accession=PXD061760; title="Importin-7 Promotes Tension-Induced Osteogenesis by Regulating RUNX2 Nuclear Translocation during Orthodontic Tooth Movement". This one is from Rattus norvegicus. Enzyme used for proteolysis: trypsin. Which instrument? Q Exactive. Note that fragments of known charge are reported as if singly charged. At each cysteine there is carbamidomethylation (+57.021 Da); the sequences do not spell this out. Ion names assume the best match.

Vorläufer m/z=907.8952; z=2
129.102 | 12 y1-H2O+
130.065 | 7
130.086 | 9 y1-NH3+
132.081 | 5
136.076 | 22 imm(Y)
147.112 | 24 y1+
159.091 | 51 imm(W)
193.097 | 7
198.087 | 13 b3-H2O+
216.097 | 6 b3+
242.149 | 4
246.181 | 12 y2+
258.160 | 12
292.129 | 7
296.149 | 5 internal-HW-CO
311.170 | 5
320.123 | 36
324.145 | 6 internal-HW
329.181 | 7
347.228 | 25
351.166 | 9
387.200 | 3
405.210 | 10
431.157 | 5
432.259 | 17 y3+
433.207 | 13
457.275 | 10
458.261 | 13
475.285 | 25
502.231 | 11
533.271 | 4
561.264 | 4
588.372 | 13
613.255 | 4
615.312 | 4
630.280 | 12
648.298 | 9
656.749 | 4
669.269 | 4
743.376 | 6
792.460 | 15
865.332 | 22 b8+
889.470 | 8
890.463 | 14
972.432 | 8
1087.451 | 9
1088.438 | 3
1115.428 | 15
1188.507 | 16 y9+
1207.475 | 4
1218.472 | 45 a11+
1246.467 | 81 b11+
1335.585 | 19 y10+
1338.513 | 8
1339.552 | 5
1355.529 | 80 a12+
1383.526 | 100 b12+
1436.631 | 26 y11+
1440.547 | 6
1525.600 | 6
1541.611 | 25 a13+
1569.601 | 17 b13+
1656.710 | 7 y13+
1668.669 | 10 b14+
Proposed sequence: ASGYTFTDYAM[Oxidation]HWVK + a sodium ion in place of a proton (+21.982 Da) (site open) (confidence 0.90)